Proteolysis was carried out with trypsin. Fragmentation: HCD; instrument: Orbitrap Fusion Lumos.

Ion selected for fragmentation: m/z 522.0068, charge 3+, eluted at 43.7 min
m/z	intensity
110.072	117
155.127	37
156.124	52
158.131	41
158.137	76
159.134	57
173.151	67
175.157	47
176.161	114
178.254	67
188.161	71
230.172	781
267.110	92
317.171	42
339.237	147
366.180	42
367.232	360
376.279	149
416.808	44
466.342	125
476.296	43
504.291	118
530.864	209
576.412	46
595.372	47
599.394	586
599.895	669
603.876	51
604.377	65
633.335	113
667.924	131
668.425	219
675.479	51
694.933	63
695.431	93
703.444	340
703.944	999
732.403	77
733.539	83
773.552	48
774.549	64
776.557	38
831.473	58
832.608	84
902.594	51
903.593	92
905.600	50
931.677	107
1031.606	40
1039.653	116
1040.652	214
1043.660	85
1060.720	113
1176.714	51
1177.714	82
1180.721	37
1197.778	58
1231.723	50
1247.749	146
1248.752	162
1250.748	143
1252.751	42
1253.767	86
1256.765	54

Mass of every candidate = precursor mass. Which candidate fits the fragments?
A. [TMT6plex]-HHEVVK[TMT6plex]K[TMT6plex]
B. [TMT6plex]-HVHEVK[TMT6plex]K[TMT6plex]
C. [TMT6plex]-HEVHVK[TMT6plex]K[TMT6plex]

The peptide is [TMT6plex]-HHEVVK[TMT6plex]K[TMT6plex] (A). Number of matched b and y ions: 16 for A, 9 for B and 9 for C.

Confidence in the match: near certain
Fragment annotation: {"376.279": "y1", "733.539": "y2", "832.608": "y3", "416.808": "y3^2", "931.677": "y4", "466.342": "y4^2", "1060.720": "y5", "530.864": "y5^2", "1197.778": "y6", "599.394": "y6^2", "367.232": "b1", "504.291": "b2", "633.335": "b3", "317.171": "b3^2", "732.403": "b4", "831.473": "b5", "339.237": "a1", "476.296": "a2", "366.180": "HEV internal", "110.072": "immonium H", "230.172": "intact tag", "599.895": "y6^2+i"}